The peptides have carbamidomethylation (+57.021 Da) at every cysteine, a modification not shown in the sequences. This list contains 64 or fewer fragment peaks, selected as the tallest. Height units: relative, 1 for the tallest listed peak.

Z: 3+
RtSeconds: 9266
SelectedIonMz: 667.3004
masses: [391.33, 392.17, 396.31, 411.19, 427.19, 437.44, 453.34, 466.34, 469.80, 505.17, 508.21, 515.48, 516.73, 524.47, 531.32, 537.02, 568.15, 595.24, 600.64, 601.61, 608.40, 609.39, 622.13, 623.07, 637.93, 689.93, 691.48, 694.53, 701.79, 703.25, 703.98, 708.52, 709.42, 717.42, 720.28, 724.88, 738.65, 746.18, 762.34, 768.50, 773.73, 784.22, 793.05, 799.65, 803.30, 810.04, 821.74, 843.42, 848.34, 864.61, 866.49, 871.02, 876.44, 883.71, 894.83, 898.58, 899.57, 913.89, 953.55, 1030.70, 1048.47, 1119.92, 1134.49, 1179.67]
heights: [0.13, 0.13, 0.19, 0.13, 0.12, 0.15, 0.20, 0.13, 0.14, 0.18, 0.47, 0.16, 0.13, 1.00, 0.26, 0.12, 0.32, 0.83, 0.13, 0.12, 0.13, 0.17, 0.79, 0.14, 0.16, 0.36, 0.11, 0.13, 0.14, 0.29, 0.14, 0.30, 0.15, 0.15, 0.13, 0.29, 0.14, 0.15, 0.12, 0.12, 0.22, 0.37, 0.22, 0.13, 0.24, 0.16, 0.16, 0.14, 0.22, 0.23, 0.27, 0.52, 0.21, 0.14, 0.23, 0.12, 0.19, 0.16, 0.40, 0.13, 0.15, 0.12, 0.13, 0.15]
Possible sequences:
1) M(ox)EDTEPFSPELLSAMMR, 99%
PTMs: oxidation on M1
Calculated mass: 1998.8737 Da
Precursor error: +2.8 ppm
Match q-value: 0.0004
Taxon: Bos taurus
Precursor neutral mass: 1998.879 Da
Residues whose order the peaks leave open: M1-D3, T4-E5, P6-F7, P9-E10, M15-R17
Peak labels: b3 (392.17), y3 (437.44), y4 (508.21), y9(2+) (524.47), y10(2+) (568.15), y5 (595.24), b5 (622.13), b5 isotope (623.07), y12(2+) (689.93), y6 (708.52), y6 isotope (709.42), b7-H2O or b15(2+) (848.34), b7 (866.49), b8 (953.55), y10 (1134.49), b10 (1179.67)

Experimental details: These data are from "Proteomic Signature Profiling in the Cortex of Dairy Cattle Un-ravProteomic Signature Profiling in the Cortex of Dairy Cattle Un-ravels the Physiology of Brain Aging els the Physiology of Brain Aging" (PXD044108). Species: Bos taurus. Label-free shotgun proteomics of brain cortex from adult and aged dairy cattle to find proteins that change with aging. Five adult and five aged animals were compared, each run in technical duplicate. Recorded for this sample: material: brain cortex; health: healthy; treatment: aged (16-24 years). Proteolysis was carried out with trypsin. MS instrument: LTQ Orbitrap | fragmentation: CID. Low-resolution MS/MS; allow 0.5 m/z on fragment masses.